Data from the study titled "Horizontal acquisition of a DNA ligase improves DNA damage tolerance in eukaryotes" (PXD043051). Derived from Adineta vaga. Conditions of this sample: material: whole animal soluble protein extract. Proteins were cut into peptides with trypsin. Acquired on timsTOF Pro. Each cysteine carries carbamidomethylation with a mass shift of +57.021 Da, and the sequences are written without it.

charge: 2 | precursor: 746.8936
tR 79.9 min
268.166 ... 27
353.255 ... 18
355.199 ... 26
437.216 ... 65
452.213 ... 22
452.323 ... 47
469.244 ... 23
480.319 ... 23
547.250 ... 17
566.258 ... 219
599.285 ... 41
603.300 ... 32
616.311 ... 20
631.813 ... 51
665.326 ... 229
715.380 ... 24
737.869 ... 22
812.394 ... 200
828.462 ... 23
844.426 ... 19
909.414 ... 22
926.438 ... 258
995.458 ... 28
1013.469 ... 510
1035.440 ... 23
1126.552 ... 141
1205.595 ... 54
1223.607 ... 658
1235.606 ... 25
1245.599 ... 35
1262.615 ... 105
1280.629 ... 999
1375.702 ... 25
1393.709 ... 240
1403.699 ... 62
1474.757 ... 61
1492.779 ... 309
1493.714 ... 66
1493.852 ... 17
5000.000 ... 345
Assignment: VLGPLSNFVEFDR [0.99]
Molecular formula: C69H105N17O20 | Bond coverage: 10 of 12 | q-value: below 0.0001 | Observed mass: 1491.773 Da
Peaks accounted for:
y11	1280.629
y10	1223.607
y8	1013.469
p	1492.779
y7	926.438
y12	1393.709
y5	665.326
y4	566.258
y6	812.394
y9	1126.552
y11-H2O	1262.615
y3	437.216
y10-H2O	1205.595
y11-H2O++	631.813
a5	452.323
y10-H2O++	603.300
y8-H2O	995.458
internal-LGP	268.166
internal-GPLS	355.199
y12-H2O	1375.702
b5	480.319
b8	828.462
y7-NH3	909.414